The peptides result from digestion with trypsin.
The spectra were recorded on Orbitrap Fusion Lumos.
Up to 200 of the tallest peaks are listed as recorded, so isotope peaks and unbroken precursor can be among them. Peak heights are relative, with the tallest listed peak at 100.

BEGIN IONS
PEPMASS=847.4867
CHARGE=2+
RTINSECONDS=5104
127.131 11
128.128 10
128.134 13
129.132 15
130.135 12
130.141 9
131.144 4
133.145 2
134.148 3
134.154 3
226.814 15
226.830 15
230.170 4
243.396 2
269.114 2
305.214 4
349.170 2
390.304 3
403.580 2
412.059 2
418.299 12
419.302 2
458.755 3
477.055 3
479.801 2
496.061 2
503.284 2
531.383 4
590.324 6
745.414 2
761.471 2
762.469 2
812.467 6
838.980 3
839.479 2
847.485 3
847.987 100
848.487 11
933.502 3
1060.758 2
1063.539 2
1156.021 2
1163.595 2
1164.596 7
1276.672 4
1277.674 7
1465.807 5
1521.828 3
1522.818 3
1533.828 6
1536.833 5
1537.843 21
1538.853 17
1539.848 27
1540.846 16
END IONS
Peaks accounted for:
590.324,y5
933.502,y8
1163.595,y10
1276.672,y11
418.299,b1
531.383,b2
761.471,b4
390.304,a1
838.980,p-NH3++
847.485,p++
305.214,tag ion
127.131,reporter
128.128,reporter
128.134,reporter
129.132,reporter
130.135,reporter
130.141,reporter
131.144,reporter
133.145,reporter
134.148,reporter
134.154,reporter
419.302,b1 isotope
762.469,b4 isotope
839.479,p-NH3++ isotope
Proposed peptides:
#1 [TMTpro]-LLTETIESLNTR - highly likely, 90%
Mods: a TMTpro tag on the N-terminus
Formula: C67[13C]7H129N17[15N]2O25
Calculated monoisotopic mass: 1692.9583 Da
Cleavages seen: 4 of 11
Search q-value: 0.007
Observed mass: 1692.959 Da
Order taken from the database: T3-E4, T5-E7, S8-R12